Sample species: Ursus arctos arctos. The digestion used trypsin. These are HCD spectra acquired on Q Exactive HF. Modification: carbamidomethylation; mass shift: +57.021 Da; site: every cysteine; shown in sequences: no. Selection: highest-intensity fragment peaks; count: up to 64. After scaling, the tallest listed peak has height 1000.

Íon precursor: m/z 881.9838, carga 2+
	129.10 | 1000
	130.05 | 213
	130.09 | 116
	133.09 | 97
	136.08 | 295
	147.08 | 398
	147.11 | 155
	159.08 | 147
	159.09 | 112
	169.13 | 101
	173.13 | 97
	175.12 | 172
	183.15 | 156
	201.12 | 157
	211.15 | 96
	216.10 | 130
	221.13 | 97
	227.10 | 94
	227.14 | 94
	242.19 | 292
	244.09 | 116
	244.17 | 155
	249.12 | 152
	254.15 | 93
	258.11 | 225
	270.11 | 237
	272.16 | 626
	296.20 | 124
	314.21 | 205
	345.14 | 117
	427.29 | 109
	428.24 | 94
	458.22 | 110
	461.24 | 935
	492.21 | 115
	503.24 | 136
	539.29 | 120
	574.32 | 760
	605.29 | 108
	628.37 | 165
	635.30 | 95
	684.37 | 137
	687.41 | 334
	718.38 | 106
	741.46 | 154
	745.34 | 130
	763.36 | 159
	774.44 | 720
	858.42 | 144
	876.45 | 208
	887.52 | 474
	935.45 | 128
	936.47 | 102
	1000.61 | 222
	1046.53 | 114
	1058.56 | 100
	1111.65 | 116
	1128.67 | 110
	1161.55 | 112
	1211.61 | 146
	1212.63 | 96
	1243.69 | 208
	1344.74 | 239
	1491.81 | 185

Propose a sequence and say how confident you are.
TGIFTDQLLSILKGEQ
Confidence: high

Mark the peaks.
y1-NH3: 130.05
y1: 147.08
b2: 159.08
internal-LS-CO: 173.13
internal-LS: 201.12
internal-DQ-CO: 216.10
internal-FT-CO: 221.13
internal-LK: 242.19
internal-DQ: 244.09
a3: 244.17
internal-FT: 249.12
b3-H2O: 254.15
y2-H2O: 258.11
b3: 272.16
internal-LLS-H2O: 296.20
internal-LLS: 314.21
internal-TDQ: 345.14
internal-LLSI: 427.29
internal-TDQL: 458.22
y4: 461.24
internal-FTDQ: 492.21
y5: 574.32
b6: 635.30
y6: 687.41
b7: 763.36
y7: 774.44
b8: 876.45
y8: 887.52
y9: 1000.61
b10-H2O: 1058.56
y10-NH3: 1111.65
y10: 1128.67
y11: 1243.69
y12: 1344.74
y13: 1491.81

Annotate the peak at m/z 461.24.
The annotation at m/z 461.24 is y4, which stands for the last 4 residues (KGEQ), charge 1+.

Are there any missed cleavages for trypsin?
Missed cleavages: 1; C-terminal to K13.